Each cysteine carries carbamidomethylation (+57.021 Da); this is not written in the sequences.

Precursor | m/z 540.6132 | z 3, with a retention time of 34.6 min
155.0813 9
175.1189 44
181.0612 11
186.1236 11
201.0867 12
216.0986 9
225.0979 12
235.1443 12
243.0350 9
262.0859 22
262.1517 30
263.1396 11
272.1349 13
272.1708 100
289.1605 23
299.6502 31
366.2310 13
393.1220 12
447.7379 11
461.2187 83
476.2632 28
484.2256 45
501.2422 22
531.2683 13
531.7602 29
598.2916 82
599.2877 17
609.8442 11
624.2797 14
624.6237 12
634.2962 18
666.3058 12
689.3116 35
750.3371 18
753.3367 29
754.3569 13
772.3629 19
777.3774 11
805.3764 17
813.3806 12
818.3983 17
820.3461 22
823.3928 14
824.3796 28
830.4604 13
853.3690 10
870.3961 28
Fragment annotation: {"y1 +R": 175.12, "y2 +N": 289.16, "y4 +PD": 501.24, "y5 +P": 598.29, "y5++": 299.65, "y7 +SQ": 813.38, "b2 +SH": 225.10, "y2-NH3": 272.13}
Best candidate: SHKPLMLSQPPDNR, 90%
Mods: none
Error: -4.4 ppm
Share of listed intensity explained: 22%
Cleavages seen: 6 of 13
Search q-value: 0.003
Protein: small monomeric GTPase (Rab33b, G3HAT4)
Residues: 201-214
Species: Cricetulus griseus
Precursor neutral mass: 1618.818 Da
Residues whose order the peaks leave open: S1-H2, K3-L7, S8-Q9, P11-D12

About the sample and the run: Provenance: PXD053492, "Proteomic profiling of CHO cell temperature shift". Sample: Cricetulus griseus. The study asks how lowering culture temperature changes the proteome of a monoclonal antibody-producing CHO-K1 cell line. Shake-flask cultures were grown at 37 °C, and after 48 h some flasks were shifted to 31 °C while the others stayed at 37 °C. Cells were sampled for label-free LC-MS/MS proteomics. Sample details: strain: CHO-K1 (monoclonal antibody producing); material: cells; medium: SFM-II; treatment: 37 °C (no shift). The protease used was trypsin. Instrument: Orbitrap Eclipse, HCD.